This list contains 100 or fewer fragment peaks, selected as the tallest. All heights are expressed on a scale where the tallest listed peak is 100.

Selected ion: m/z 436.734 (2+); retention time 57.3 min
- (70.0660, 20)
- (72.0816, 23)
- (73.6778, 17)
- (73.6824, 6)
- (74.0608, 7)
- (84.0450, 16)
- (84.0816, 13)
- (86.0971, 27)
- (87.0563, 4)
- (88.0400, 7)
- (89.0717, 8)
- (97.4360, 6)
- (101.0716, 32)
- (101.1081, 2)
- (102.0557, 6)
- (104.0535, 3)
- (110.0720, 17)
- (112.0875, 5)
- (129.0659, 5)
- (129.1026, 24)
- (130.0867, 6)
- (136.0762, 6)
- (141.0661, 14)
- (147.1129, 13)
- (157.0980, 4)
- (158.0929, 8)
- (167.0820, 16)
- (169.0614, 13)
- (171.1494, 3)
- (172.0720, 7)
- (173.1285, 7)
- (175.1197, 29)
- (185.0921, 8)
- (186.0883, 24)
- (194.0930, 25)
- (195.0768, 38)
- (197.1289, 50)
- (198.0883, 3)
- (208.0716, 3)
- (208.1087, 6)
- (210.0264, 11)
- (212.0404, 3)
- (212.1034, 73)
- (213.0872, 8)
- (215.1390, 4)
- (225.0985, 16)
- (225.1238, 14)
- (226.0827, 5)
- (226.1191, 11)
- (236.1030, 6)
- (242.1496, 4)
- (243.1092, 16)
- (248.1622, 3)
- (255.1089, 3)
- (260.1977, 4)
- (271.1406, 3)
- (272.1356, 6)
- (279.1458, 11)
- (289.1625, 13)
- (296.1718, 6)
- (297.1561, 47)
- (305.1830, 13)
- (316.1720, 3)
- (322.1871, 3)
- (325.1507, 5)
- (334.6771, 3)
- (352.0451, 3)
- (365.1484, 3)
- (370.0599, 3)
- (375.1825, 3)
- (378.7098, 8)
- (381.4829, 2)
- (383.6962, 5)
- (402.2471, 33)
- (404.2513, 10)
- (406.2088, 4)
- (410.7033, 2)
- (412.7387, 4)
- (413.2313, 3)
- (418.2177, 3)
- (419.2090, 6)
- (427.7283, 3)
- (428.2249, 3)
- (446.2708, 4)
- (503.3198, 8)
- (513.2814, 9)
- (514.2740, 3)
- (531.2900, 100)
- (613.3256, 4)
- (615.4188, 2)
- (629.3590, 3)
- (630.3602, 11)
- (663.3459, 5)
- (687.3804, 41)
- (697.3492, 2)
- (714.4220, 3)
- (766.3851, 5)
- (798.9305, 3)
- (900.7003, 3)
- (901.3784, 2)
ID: ANGVEINR, probability 0.99
PTMs: none
Formula: C35H61N13O13
Bonds covered: 6 of 7
Ions assigned:
y4	531.2900
y6	687.3804
y3	402.2471
y1	175.1197
Imm-L/I	86.0971
b2	186.0883
Imm-V	72.0816
b3-H2O	225.0985
b3	243.1092
Imm-E-H2O	84.0450
b2-NH3	169.0614
y2	289.1625
y5	630.3602
y4-H2O	513.2814
a2	158.0929
Imm-E	102.0557
y2-NH3	272.1356
b3-NH3	226.0827
b4-NH3	325.1507
Imm-R-NH3	112.0875
Imm-N	87.0563
precursor-NH3++	428.2249
precursor-H2O++	427.7283
internal-NGV	271.1406

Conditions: The sample originates from Mus musculus. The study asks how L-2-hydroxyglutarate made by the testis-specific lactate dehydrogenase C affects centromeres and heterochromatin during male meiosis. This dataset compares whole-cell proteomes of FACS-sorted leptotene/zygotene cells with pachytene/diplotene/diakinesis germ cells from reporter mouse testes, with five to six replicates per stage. The proteins were cleaved with trypsin. MS/MS on Q Exactive Plus, fragmentation by HCD.